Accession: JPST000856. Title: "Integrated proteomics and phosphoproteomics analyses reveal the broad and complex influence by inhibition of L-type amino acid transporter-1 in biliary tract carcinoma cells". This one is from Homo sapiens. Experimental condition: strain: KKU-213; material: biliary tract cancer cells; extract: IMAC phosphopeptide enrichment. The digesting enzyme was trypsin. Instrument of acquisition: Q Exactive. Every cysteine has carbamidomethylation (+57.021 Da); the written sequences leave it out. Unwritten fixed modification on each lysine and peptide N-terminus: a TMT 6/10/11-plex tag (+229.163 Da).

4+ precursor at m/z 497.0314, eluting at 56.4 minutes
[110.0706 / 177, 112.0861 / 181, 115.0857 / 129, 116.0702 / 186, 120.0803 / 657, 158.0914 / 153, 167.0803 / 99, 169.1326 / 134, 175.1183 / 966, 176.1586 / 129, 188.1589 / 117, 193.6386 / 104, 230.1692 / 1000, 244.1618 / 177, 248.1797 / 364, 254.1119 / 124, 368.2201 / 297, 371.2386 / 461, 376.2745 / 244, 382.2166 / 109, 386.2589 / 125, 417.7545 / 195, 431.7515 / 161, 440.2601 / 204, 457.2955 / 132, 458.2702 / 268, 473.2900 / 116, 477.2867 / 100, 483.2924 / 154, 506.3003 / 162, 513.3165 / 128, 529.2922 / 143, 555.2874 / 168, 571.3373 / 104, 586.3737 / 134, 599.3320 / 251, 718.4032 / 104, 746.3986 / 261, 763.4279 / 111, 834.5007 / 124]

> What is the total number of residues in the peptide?
Peptide length = 12 residues.

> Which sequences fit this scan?
RETFVLKDS[Phospho]PVR
Reliability: near certain, 99%
Alternative assignments: n/a

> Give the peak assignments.
175.12 y1 | 371.24 y3 | 193.64 b1^2 | 763.43 b4 | 382.22 b4^2 | 431.75 b5^2 | 483.29 b8^3 | 158.09 y1-NH3 | 440.26 y4-H3PO4 | 555.29 y5-H3PO4 | 513.32 y7-H3PO4^2 | 599.33 b3-NH3 | 746.40 b4-NH3 | 473.29 internal KD | 586.37 internal LKD | 112.09 immonium R-NH3 | 120.08 immonium F | 230.17 intact tag

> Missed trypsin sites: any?
The sequence shows 2: after R1 and K7.

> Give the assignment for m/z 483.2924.
m/z 483.2924 corresponds to b8^3, i.e. the first 8 residues (RETFVLKD), charge 3+.